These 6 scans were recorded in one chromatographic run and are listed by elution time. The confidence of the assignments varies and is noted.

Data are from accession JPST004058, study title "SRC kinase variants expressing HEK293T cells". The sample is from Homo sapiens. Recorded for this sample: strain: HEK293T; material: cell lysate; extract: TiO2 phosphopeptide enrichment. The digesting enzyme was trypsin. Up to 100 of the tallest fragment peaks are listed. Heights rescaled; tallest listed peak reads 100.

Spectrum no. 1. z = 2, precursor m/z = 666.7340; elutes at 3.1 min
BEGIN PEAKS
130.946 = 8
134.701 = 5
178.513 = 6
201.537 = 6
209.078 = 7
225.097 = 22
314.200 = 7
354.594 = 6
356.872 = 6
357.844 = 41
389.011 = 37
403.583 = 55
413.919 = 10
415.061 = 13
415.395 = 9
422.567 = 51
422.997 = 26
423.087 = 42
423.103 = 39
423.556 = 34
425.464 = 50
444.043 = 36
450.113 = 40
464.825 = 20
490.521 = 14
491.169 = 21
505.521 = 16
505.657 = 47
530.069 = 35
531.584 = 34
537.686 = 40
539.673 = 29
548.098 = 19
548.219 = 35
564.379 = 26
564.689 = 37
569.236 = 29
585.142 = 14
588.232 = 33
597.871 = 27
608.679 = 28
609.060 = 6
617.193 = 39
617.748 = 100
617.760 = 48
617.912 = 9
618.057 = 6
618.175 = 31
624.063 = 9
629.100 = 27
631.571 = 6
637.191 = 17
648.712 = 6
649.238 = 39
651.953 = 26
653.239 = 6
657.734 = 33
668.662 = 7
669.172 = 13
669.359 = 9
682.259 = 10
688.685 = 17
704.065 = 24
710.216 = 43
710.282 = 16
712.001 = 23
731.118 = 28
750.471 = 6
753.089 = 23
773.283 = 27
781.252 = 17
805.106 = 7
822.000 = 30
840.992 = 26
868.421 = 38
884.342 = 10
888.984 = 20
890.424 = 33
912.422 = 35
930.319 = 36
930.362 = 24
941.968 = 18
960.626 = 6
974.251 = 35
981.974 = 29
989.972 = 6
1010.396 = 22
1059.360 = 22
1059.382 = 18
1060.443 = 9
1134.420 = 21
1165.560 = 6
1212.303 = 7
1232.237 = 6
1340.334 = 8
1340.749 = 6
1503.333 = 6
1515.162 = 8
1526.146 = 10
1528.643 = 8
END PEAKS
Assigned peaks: {"b2": 225.097, "prec-H3PO4++": 617.748, "prec-H2O++": 657.734, "y6": 710.282, "y8": 884.342, "b9": 974.251, "y10-H3PO4": 1010.396}
Best candidate: SHS(ph)GSSS(ph)PSPSR
Confidence: speculative
Lower-ranked matches: SHS(ph)GSSSPS(ph)PSR - speculative; SHS(ph)GSSSPSPS(ph)R - speculative
Positional isomers that this scan does not fully resolve.

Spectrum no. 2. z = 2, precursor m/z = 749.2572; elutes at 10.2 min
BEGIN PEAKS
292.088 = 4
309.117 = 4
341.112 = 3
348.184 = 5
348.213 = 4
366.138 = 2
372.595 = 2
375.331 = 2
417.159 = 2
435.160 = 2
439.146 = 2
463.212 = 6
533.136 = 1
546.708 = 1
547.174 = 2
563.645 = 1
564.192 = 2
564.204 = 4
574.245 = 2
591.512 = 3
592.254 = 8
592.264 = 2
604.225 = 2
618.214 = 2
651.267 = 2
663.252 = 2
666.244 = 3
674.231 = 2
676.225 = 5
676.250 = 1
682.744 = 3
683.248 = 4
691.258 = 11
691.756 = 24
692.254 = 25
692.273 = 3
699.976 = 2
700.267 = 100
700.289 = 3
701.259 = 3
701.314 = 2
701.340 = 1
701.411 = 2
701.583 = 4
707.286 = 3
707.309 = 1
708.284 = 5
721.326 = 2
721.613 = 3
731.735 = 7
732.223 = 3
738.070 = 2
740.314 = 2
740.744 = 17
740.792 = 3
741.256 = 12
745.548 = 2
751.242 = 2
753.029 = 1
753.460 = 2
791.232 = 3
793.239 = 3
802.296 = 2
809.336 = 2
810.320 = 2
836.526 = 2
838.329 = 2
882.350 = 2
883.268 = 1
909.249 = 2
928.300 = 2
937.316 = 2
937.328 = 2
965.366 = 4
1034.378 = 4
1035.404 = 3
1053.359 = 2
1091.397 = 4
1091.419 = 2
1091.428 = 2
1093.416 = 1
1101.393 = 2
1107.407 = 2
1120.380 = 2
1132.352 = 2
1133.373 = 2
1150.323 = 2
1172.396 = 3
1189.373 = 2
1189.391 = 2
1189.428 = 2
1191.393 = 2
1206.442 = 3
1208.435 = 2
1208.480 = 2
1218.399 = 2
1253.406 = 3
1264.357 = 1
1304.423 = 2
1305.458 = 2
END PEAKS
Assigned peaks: {"y4-H2O": 574.245, "y4": 592.264, "y10-H2O++": 618.214, "y11-NH3++": 676.225, "prec-H3PO4++": 700.267, "y5": 707.286, "prec-NH3++": 740.744, "b7": 791.232, "y7": 937.328, "y8-NH3": 1034.378}
Best candidate: EDSDNDDDT(ph)HVR
Confidence: fair

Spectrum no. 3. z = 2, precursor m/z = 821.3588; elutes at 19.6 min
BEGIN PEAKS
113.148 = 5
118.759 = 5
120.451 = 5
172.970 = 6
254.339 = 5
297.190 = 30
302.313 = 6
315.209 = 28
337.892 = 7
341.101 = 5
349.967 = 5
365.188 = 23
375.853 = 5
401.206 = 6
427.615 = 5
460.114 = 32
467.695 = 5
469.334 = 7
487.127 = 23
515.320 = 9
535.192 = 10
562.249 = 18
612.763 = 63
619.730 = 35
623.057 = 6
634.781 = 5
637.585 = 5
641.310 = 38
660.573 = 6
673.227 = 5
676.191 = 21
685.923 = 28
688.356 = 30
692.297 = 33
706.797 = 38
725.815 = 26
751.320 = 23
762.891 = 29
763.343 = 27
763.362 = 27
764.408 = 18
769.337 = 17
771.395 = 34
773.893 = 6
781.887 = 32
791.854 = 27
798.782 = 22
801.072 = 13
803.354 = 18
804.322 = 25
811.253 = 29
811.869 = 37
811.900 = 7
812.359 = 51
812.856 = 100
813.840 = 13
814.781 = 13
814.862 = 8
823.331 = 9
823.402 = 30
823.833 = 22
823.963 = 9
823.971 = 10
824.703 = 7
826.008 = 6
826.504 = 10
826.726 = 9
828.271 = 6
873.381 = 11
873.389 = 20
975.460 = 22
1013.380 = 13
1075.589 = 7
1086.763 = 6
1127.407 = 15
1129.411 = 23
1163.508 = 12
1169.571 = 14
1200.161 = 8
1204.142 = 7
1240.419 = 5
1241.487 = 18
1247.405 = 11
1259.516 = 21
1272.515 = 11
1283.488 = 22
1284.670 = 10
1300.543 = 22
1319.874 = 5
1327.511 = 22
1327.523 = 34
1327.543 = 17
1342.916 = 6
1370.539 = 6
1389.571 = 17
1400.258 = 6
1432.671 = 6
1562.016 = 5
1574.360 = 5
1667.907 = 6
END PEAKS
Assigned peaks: {"y5": 515.320, "prec-H2O++": 812.359, "prec-NH3++": 812.856, "y7": 873.381, "b9": 1127.407, "y11": 1259.516, "b11": 1327.523, "y12-H2O": 1370.539}
Best candidate: RPEPSSDY(ph)DLSPAK
Confidence: good
Chemical formula: C67H105N18O28P
Monoisotopic mass: 1640.7083 Da
Backbone bonds with an ion: 4 of 13
Residues the ladder does not order: R1-E3, P4-D7, Y8-D9, L10-S11, P12-K14

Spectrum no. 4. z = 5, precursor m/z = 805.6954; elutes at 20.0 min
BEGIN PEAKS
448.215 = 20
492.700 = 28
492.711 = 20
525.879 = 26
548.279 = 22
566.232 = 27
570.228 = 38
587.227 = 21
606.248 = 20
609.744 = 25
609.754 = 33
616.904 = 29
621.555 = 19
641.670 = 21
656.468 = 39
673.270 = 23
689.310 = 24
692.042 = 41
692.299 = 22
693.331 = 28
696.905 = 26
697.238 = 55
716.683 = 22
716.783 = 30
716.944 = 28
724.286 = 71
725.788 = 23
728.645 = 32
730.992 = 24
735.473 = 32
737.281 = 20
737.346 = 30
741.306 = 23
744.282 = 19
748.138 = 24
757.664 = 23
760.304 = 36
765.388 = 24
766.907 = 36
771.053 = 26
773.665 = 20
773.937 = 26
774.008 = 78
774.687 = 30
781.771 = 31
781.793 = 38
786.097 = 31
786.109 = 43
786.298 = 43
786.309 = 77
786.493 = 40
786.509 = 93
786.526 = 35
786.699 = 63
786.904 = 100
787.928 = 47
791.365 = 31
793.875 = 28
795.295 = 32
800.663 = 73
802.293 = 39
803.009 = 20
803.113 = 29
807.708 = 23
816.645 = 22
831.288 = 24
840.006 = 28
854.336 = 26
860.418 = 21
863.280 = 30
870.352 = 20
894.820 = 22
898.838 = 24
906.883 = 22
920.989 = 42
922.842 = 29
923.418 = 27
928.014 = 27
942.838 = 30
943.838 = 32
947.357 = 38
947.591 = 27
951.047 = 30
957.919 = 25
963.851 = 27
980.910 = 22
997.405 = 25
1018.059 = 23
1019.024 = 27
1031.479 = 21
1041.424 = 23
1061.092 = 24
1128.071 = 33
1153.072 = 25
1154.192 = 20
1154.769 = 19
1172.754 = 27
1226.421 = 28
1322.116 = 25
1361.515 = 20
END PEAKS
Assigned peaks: {"b4-H2O": 448.215, "y8++": 492.700, "y13+++": 525.879, "y9++": 566.232, "y10++": 609.754, "b17+++": 696.905, "b17+++ isotope": 697.238, "y12++": 724.286, "y6": 760.304, "prec-H3PO4^5": 786.097, "prec-H3PO4^5 isotope": 786.298, "prec-H3PO4^5 2nd isotope": 786.493, "prec-H3PO4^5 3rd isotope": 786.699, "prec-NH3^5": 802.293, "b7": 863.280, "y22+++": 870.352}
Best candidate: (pyro)-QKPES(ph)DDDS(ph)DRENKGEDTEMQNDSFHSDSHMDR
Confidence: tentative
Lower-ranked matches: (pyro)-QKPES(ph)DDDSDRENKGEDT(ph)EMQNDSFHSDSHMDR - speculative
Positional isomers that this scan does not fully resolve.

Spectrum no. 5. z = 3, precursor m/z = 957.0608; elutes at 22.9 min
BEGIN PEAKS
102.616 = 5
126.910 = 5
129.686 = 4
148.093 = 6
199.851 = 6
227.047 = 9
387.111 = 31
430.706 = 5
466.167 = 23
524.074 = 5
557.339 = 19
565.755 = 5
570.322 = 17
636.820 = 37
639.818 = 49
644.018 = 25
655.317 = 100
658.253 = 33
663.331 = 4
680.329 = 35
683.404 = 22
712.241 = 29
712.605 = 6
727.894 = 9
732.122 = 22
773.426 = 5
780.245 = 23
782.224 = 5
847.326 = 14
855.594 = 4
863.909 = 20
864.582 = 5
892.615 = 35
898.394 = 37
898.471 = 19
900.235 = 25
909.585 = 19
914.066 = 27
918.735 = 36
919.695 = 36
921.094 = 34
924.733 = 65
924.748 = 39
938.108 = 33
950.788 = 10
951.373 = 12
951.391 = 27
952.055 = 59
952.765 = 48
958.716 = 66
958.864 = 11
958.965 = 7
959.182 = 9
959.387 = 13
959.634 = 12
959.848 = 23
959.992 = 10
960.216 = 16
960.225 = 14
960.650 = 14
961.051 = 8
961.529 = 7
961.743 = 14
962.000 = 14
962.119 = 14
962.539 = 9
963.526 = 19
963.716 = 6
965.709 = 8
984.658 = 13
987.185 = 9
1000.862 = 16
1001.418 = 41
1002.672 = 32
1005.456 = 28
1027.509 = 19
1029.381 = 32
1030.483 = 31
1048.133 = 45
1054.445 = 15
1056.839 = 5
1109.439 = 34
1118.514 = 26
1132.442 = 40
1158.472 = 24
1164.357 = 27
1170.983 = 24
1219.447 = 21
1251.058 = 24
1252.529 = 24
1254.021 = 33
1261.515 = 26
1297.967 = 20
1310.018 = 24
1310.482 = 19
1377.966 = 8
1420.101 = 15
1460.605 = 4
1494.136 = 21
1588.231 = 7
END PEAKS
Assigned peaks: {"y12++": 636.820, "y13++": 680.329, "b12++": 712.241, "y8": 898.471, "prec-NH3+++": 951.391, "y9": 1027.509, "b9": 1054.445, "b22++": 1219.447, "y24++": 1310.018}
Best candidate: LHNENAEMDS(ph)DSSSSGTETDLHGSLR
Confidence: tentative
Lower-ranked matches: LHNENAEMDSDS(ph)SSSGTETDLHGSLR - speculative; LHNENAEMDSDSS(ph)SSGTETDLHGSLR - speculative
Positional isomers that this scan does not fully resolve.

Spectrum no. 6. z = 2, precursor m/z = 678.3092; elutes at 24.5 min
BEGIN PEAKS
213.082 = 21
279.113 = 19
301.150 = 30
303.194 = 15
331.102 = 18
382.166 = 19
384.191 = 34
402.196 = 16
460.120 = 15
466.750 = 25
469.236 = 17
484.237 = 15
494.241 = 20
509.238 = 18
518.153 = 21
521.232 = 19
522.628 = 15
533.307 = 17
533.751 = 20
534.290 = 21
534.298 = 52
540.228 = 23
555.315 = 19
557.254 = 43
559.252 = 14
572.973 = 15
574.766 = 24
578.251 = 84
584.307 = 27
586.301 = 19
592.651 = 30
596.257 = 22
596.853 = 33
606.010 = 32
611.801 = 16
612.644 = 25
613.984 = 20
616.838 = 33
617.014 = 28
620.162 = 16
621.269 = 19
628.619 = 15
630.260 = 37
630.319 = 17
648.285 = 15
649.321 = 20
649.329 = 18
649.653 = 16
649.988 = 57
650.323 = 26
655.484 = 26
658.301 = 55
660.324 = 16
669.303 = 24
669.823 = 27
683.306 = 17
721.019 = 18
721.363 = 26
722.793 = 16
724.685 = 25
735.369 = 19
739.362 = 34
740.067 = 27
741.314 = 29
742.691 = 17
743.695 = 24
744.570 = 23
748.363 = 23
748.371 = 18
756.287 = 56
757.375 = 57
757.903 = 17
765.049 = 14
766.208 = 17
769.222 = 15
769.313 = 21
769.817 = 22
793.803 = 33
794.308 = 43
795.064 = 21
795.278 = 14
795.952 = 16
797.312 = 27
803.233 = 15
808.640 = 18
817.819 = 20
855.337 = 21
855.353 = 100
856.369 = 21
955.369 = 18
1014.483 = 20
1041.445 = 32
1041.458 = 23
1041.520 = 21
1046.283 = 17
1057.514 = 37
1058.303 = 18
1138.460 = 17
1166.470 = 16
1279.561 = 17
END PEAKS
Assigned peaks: {"NSV internal": 301.150, "b4-H2O": 384.191, "b4": 402.196, "b5-NH3": 484.237, "y9++": 521.232, "y5-H3PO4": 557.254, "y10++": 578.251, "y6-H3PO4": 658.301, "prec-H2O++": 669.303, "y6": 756.287, "y7-H3PO4": 757.375, "y7": 855.353, "y9": 1041.445, "y10-H3PO4": 1057.514, "y10-NH3": 1138.460}
Best candidate: SLNSVVTS(ph)EPDK
Confidence: good
Chemical formula: C53H91N14O25P
Monoisotopic mass: 1354.6017 Da
Backbone bonds with an ion: 5 of 11
Residues the ladder does not order: S1-L2, T7-K12